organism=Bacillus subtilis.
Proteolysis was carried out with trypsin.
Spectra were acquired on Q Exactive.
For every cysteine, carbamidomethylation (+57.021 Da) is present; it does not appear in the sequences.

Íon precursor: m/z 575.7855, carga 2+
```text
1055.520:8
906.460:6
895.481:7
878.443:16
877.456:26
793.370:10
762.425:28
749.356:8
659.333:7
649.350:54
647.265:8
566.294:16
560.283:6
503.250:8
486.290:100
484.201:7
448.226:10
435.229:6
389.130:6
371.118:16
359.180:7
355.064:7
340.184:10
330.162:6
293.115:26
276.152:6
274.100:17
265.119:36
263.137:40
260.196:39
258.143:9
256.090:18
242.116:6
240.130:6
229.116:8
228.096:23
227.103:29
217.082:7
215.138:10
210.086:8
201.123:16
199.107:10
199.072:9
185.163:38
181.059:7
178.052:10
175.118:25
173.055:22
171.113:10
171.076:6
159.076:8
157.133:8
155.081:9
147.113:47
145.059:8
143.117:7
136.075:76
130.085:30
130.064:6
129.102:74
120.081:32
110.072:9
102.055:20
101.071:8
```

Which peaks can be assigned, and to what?
ion	m/z
y1 +K	147.113
y2 +I	260.196
y4 +PE	486.290
y5 +Y	649.350
y6 +L	762.425
y7 +D	877.456
b2 +DG	173.055
b3 +T	274.100
b4 +D	389.130
y1-H2O	129.102
y1-NH3	130.085
b3-H2O	256.090
b4-H2O	371.118
b5-H2O	484.201
b6-H2O	647.265
a2	145.059
int GT	159.076
int TD-H2O	199.072
int PE-CO	199.107
int DL-CO	201.123
int TD	217.082
int PE	227.103
int DL	229.116
int TDL	330.162
int PEI	340.184
int LYPE	503.250
imm. E	102.055
imm. Y	136.075

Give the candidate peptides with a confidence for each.
#1 DGTDLYPEIK (confidence 99%)

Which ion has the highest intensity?
Ion: y4. m/z: 486.290. Corresponds to the last 4 residues (PEIK), charge 1+.